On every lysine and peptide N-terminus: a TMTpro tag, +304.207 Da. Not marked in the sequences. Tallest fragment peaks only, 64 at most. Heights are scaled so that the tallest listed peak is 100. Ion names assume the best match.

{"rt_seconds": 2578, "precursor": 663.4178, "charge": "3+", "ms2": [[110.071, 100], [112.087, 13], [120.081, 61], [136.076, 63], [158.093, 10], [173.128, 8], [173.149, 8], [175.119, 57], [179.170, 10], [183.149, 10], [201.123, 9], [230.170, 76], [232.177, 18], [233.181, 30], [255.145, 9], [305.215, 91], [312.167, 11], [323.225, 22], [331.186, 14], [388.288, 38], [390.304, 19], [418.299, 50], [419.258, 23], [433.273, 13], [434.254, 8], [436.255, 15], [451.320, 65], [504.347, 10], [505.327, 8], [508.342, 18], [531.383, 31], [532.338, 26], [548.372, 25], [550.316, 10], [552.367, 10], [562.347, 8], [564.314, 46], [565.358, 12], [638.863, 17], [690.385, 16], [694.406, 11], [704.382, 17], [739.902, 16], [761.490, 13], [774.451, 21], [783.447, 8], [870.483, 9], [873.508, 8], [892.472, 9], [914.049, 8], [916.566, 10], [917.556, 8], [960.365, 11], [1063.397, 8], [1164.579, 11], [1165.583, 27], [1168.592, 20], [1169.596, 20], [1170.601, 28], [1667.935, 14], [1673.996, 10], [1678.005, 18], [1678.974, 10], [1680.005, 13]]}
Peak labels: {"451.320": "y1", "565.358": "y2", "694.406": "y3", "418.299": "b1", "531.383": "b2", "761.490": "b4", "390.304": "a1", "305.215": "tag ion"}
Candidate: LLMVTKENK - fairly confident
Mods: only the fixed ones
Molecular formula: C71[13C]21H161N15[15N]6O23S
Calculated mass: 1987.2322 Da
Matched intensity: 21%
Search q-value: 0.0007
Order not fixed by the main ion series: M3-V4, T5-K6

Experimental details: Derived from Homo sapiens. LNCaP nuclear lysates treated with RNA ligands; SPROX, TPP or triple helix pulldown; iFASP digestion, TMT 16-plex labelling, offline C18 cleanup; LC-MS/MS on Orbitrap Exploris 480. The sample: strain: LNCaP; material: nuclear lysate. Protease for the digest: trypsin. Tandem mass spectra were obtained on Orbitrap Exploris 480 by means of HCD fragmentation.